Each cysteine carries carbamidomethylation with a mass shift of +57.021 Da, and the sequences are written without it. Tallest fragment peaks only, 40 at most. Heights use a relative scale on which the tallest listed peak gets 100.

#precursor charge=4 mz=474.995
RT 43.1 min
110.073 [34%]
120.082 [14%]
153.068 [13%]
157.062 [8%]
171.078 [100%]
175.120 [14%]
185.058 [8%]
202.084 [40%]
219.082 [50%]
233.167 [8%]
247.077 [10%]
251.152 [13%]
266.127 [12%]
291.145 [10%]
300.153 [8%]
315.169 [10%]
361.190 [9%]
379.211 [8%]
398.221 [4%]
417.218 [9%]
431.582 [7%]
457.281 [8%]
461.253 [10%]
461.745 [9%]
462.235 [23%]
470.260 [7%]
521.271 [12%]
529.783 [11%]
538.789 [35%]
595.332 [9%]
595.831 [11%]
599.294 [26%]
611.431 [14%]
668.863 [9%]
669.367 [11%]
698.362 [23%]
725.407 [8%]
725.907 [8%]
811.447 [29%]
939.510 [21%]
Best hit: DMSNLFIHQIVHTGER - 99%
Mods: none
Calculated mass: 1895.9312 Da
Organism: Homo sapiens
Matched peaks: 219.08 [a2]; 202.08 [internal SN]; 538.79 [y9++]; 110.07 [imm. H]; 811.45 [y7]; 599.29 [y5]; 698.36 [y6]; 462.24 [y4]; 939.51 [y8]; 175.12 [y1]; 120.08 [imm. F]; 251.15 [internal IH]; 266.13 [internal HQ]; 669.37 [y11++ iso1]; 595.83 [y10++ iso1]; 529.78 [y9-H2O++]; 247.08 [b2]; 315.17 [internal SNL]; 461.25 [y8-H2O++]; 291.15 [y5-H2O++]; 461.75 [y8-NH3++]; 668.86 [y11++]; 595.33 [y10++]; 361.19 [y3]; 379.21 [internal IHQ]; 300.15 [y5++]; 725.91 [y12++ iso1]; 725.41 [y12++]; 470.26 [y8++]; 398.22 [internal FIH]

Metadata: The sample comes from Homo sapiens. The digest was prepared with trypsin. Precursor fragmentation: HCD.